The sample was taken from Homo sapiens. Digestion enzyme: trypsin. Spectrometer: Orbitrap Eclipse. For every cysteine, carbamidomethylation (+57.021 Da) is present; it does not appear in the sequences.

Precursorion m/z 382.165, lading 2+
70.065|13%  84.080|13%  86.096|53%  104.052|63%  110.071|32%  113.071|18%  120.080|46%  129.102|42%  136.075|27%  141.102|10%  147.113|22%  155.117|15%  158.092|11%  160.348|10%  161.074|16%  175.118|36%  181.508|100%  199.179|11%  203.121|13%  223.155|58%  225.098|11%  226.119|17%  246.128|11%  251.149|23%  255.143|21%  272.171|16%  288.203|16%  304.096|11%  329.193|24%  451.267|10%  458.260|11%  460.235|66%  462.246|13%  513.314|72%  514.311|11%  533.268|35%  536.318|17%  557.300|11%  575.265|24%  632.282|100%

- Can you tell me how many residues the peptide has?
  Residue count: 7.

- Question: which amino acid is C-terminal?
  R (arginine).

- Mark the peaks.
  175.118  y1 +R
272.171  y2 +P
329.193  y3 +G
460.235  y4 +M
575.265  y5 +D
632.282  y6 +G
304.096  b3 +MGD
158.092  y1-NH3
255.143  y2-NH3
161.074  a2
70.065  imm. P
104.052  imm. M

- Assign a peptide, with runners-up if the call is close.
  MGDMGPR (confidence 99%)

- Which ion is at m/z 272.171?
  Identity of m/z 272.171: y2 - the last 2 residues (PR), charge 1+.

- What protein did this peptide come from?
  Paraspeckle component 1 (PSPC1, Q8WXF1), residues 393 to 399.